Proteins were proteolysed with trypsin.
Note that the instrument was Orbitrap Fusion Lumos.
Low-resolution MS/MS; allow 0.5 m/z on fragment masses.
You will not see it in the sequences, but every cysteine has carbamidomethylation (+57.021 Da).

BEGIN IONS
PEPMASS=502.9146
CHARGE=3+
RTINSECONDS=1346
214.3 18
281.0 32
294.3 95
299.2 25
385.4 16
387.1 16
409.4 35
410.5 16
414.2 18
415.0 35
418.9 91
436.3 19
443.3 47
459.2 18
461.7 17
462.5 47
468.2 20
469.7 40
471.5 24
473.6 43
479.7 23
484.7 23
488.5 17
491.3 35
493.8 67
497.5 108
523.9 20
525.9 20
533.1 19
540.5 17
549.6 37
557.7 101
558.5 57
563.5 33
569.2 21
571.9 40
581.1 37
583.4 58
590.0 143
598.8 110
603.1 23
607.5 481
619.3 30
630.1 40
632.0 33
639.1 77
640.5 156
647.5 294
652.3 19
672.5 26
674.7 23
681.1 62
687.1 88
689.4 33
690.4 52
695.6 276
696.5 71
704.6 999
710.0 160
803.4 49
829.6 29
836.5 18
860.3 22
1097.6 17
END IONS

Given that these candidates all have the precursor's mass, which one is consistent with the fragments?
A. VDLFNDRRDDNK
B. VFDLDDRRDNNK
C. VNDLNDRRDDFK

Final answer: C, VNDLNDRRDDFK. The matched b and y ions number 8 for A, 4 for B and 14 for C.

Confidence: confident, 99%
Ion assignments: 294.3 = y2, 409.4 = y3, 418.9 = y6^2+, 590.0 = y9^2+, 607.5 = b10^2+, 647.5 = y10^2+, 681.1 = b11^2+, 695.6 = y11-H2O^2+ or y11-NH3^2+, 704.6 = y11^2+, 836.5 = y6